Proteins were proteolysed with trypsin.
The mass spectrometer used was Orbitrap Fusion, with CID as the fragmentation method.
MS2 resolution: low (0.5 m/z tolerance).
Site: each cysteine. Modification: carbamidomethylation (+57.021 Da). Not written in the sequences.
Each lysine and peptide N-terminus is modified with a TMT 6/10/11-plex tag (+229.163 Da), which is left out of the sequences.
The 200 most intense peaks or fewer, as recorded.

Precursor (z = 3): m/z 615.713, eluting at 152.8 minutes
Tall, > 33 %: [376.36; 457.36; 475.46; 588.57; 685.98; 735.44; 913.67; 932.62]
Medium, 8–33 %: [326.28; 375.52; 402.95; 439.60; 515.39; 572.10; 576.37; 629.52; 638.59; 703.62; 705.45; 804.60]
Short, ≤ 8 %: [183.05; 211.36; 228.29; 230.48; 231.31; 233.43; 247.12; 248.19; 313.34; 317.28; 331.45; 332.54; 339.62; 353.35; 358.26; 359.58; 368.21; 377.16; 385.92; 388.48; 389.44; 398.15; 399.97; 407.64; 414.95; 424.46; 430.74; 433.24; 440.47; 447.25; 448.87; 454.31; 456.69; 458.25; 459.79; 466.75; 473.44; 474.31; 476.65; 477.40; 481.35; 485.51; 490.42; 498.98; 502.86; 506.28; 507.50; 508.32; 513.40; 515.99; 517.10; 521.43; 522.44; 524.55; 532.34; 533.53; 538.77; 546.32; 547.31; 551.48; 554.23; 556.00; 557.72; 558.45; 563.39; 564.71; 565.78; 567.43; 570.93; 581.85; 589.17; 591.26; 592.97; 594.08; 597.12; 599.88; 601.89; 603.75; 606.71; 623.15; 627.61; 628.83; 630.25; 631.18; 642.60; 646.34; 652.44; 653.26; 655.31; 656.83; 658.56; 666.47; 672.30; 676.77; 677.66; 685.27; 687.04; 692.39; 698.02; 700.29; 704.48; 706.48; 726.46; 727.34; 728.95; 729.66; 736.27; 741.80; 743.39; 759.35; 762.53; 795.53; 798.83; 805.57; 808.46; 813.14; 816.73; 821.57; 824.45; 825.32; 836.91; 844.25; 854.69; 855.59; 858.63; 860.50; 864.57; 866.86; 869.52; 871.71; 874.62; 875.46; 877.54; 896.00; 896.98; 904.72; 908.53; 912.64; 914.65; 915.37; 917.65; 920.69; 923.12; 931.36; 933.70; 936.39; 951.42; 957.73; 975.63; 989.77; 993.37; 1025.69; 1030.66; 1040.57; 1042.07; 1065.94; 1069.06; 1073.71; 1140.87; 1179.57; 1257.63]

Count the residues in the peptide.
The peptide has 13 residues.

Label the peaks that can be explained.
m/z 376.36: y1 +K
m/z 475.46: y2 +V
m/z 588.57: y3 +L
m/z 703.62: y4 +D
m/z 913.67: y6 +PL
m/z 457.36: y6++
m/z 521.43: y7++ +Q
m/z 570.93: y8++ +V
m/z 558.45: b4
m/z 705.45: b5 +F
m/z 804.60: b6 +V
m/z 402.95: b6++
m/z 932.62: b7 +Q
m/z 515.39: b8++ +P
m/z 572.10: b9++ +L
m/z 629.52: b10++ +D
m/z 685.98: b11++ +L
m/z 735.44: b12++ +V
m/z 377.16: y1 iso1
m/z 476.65: y2 iso1
m/z 704.48: y4 iso1
m/z 706.48: b5 iso1
m/z 805.57: b6 iso1
m/z 914.65: y6 iso1
m/z 933.70: b7 iso1

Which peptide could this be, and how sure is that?
- GATVFVQPLDLVK | confident

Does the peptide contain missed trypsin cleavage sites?
No, none.

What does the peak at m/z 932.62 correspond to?
The peak at m/z 932.62 is assigned to b7, which represents the first 7 residues (GATVFVQ), charge 1+.

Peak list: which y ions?
y1, y2, y3, y4, y6, y7 and y8.

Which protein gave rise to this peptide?
Mitochondrial 2-oxoglutarate/malate carrier protein (Slc25a11, Q9CR62), residues 34 to 46.